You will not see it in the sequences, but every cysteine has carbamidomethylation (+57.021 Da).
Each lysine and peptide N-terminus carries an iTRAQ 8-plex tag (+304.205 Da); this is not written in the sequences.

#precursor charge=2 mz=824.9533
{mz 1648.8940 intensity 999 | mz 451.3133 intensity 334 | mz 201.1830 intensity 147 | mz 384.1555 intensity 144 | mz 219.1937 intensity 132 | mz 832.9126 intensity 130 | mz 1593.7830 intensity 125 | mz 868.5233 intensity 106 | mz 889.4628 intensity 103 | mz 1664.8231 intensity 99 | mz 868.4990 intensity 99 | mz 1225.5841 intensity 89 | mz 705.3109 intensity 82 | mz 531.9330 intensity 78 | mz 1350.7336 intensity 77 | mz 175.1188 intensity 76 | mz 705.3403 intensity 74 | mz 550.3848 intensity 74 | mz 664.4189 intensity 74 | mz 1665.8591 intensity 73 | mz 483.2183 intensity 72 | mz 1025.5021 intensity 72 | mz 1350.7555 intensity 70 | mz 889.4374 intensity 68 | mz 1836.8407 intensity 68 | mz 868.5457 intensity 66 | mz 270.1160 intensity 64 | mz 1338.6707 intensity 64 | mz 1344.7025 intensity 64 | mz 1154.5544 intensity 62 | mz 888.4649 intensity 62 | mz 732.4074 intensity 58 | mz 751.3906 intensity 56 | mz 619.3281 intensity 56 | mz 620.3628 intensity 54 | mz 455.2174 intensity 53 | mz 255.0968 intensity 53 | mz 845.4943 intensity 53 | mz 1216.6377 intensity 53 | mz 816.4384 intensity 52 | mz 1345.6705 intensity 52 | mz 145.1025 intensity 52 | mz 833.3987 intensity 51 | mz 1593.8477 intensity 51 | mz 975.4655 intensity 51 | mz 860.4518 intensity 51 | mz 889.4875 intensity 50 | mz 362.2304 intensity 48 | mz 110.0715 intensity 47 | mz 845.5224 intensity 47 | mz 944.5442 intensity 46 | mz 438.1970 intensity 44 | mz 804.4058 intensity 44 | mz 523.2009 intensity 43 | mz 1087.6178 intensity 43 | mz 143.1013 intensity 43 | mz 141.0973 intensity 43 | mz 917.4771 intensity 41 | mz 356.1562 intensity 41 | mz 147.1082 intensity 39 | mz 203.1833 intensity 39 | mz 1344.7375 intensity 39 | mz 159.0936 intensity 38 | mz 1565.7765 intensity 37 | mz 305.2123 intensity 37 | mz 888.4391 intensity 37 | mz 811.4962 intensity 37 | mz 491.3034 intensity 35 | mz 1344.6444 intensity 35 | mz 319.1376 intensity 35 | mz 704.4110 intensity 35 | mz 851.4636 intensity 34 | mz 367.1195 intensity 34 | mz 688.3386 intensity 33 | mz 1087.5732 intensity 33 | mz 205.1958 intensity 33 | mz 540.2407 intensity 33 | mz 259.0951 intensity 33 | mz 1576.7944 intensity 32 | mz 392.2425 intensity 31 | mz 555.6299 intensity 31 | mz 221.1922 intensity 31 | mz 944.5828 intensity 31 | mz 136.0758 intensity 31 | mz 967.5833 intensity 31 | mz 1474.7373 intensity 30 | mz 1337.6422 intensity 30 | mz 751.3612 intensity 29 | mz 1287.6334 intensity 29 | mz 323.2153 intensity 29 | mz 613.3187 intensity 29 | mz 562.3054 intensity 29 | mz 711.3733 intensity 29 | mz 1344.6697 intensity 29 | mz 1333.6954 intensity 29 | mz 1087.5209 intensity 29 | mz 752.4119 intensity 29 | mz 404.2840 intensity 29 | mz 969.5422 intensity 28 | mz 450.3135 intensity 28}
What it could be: {"GAEGILVPGGFGDR": 0.90}
Molecular formula: C66[13C]7H117N20[15N]O22
Theoretical neutral mass: 1647.8887 Da
Precursor error: +2.0 ppm
Matched intensity: 11%
Cleavages seen: 8 of 13
Residues whose order the peaks leave open: P8-D13
Labelled peaks: [(175.1188, "y1"), (305.2123, "cleaved tag"), (362.2304, "b1"), (562.3054, "b3"), (619.3281, "b4"), (705.3403, "y7"), (732.4074, "b5"), (804.4058, "y8"), (816.4384, "precursor-NH3^2"), (845.4943, "b6"), (917.4771, "y9"), (944.5828, "b7"), (1087.5732, "y11"), (1216.6377, "y12"), (1287.6334, "y13")]

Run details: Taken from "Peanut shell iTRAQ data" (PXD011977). In terms of species, the sample is from Arachis hypogaea. The sample: run type: fraction series; material: shell; extract: high-pH reversed-phase peptide fraction; itraq channels: mixed treatment conditions. enzyme=trypsin. The instrument in this experiment was TripleTOF 5600.